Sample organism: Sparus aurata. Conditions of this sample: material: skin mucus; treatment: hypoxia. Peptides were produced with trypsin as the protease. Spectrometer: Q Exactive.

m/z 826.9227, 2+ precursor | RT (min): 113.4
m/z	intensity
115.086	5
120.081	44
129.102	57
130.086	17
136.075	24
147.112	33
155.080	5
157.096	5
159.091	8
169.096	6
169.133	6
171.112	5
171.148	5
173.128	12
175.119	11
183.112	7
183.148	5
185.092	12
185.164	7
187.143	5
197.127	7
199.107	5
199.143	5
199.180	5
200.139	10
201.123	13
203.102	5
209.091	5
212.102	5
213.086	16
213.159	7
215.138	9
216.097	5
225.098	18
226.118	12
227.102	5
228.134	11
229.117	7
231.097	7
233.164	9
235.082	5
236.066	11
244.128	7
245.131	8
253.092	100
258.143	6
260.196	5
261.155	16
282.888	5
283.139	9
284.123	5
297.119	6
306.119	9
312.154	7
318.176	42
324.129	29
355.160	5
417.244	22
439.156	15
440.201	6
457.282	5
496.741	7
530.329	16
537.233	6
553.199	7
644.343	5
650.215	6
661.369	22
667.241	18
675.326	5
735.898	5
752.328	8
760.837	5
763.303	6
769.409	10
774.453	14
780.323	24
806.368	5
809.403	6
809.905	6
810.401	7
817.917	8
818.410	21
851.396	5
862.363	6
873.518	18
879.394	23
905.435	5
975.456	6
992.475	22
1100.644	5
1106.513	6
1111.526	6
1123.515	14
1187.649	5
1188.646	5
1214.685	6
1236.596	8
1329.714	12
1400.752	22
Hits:
1. DHADNNIVIMLVGNK - near certain
Mods: none; Chemical formula: C70H117N21O23S; Calculated monoisotopic mass: 1651.8352 Da; Precursor mass error: -2.6 ppm; Matched intensity: 65%; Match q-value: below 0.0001; Observed mass: 1651.831 Da
Interpreted peaks: y1-18 = 129.102; y1-17 = 130.086; y1 = 147.112; internal-VG = 157.096; internal-IV-28 = 185.164; internal-NI-28 = 200.139; internal-IV = 213.159; a2 = 225.098; internal-NI = 228.134; b2-18 = 235.082; y2-17 = 244.128; internal-IM = 245.131; b2 = 253.092; y2 = 261.155; b3-18 = 306.119; y3 = 318.176; b3 = 324.129; y4 = 417.244; b4 = 439.156; b8^2 = 440.201; internal-IVIM = 457.282; b9^2 = 496.741; y5 = 530.329; b5 = 553.199; y6-17 = 644.343; b6-17 = 650.215; y6 = 661.369; b6 = 667.241; a7 = 752.328; b7-17 = 763.303; y14^2 = 769.409; y7 = 774.453; b7 = 780.323; prec-18^2 = 817.917; prec-17^2 = 818.410; a8 = 851.396; b8-17 = 862.363; y8 = 873.518; b8 = 879.394; b9-17 = 975.456; b9 = 992.475; y10 = 1100.644; b10 = 1123.515; y11 = 1214.685; b11 = 1236.596; y12 = 1329.714; y13 = 1400.752